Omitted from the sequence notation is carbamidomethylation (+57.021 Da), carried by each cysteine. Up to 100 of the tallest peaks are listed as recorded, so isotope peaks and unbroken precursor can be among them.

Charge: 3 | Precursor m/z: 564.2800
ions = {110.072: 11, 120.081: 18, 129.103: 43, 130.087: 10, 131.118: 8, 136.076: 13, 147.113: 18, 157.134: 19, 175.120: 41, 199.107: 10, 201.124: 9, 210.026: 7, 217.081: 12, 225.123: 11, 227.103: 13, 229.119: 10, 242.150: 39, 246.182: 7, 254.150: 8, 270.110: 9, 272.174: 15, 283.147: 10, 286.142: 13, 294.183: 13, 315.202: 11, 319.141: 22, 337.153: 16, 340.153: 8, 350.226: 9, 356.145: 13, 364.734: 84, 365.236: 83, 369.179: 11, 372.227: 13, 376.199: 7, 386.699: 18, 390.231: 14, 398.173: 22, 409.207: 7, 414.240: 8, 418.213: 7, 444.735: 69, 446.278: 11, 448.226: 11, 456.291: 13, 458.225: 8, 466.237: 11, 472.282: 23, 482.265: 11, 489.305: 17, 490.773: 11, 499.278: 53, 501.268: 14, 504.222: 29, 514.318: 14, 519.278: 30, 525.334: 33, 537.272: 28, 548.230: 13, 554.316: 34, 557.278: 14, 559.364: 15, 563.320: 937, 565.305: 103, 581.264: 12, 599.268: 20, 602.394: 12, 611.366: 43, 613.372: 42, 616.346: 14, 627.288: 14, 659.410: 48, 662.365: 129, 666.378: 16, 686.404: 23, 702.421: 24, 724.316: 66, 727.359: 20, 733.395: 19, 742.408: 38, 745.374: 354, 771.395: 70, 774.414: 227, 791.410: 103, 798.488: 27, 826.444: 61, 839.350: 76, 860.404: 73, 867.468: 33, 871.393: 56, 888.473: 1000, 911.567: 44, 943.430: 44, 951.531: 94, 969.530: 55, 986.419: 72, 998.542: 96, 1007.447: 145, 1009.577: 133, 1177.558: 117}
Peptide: LATDLGIM(ox)DPEEKDK
Chance of being right: 99%
Molecular formula: C71H119N17O28S
Theoretical neutral mass: 1689.8131 Da
Precursor mass error: +3.0 ppm
Share of listed intensity explained: 14%
Bond coverage: 6 of 14
Precursor neutral mass: 1689.818 Da
Stretches of unproven order: L1-I7, P10-E11, K13-D14
Annotation: 745.37 -> y6 | 1007.45 -> y8 | 860.40 -> y7 | 129.10 -> y1-H2O | 519.28 -> y4 | 504.22 -> y8^2 | 727.36 -> y6-H2O | 157.13 -> a2 | 147.11 -> y1 | 666.38 -> b7-H2O | 501.27 -> y4-H2O | 390.23 -> y3 | 372.23 -> y3-H2O | 130.09 -> y1-NH3

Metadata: Species listed for the study: Homo sapiens and Toxoplasma gondii RH. Conditions of this sample: strain: RH AP2XII-1 mAID / AP2XI-2 mAID; material: infected human foreskin fibroblast cells; genotype: AP2XII-1 and AP2XI-2 conditional double knockdown (auxin-inducible degron); treatment: indole-3-acetic acid (AP2 depletion); time: 48 h; medium: DMEM with 10% fetal bovine serum. Cleavage enzyme: trypsin. Source instrument: Q Exactive HF.